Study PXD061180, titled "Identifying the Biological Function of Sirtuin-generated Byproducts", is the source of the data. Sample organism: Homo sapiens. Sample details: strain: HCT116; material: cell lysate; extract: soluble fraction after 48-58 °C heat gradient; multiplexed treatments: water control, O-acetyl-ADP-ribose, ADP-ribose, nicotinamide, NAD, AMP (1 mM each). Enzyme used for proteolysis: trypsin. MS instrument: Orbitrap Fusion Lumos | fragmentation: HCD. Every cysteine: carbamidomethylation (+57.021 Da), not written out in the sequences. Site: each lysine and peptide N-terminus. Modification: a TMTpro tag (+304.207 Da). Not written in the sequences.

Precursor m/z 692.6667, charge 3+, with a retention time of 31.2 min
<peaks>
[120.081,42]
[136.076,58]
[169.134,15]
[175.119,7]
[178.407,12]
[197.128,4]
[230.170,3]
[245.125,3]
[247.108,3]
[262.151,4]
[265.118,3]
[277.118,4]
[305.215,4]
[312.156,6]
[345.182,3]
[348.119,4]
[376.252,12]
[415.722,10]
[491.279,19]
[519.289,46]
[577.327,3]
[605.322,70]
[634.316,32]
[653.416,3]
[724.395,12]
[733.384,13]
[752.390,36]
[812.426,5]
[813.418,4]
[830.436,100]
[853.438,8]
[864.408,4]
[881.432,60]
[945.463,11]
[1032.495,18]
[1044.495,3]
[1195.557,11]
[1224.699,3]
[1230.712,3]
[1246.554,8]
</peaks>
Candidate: ADNFEYSDPVDGSISR (99%)
PTMs: only the fixed ones
Formula: C83[13C]7H135N21[15N]2O33
Calculated mass: 2074.9768 Da
Bonds covered: 13 of 15
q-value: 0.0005
Protein: Phosphoglucomutase-1 (PGM1, P36871)
Protein's organism: Homo sapiens
Stretches of unproven order: G12-I14
Annotation:
F immonium: 120.08
Y immonium: 136.08
internal PV-CO: 169.13
y1: 175.12
internal PV: 197.13
y2-NH3: 245.13
y2: 262.15
internal FE: 277.12
intact tag: 305.22
internal DPV: 312.16
b1: 376.25
y8 2+: 415.72
b2: 491.28
y5: 519.29
a3: 577.33
b3: 605.32
y6: 634.32
a4: 724.40
y7: 733.38
b4: 752.39
y8-H2O: 812.43
y8-NH3: 813.42
y8: 830.44
a5: 853.44
b5-NH3: 864.41
b5: 881.43
y9: 945.46
y10: 1032.50
b6: 1044.50
y11: 1195.56
b8: 1246.55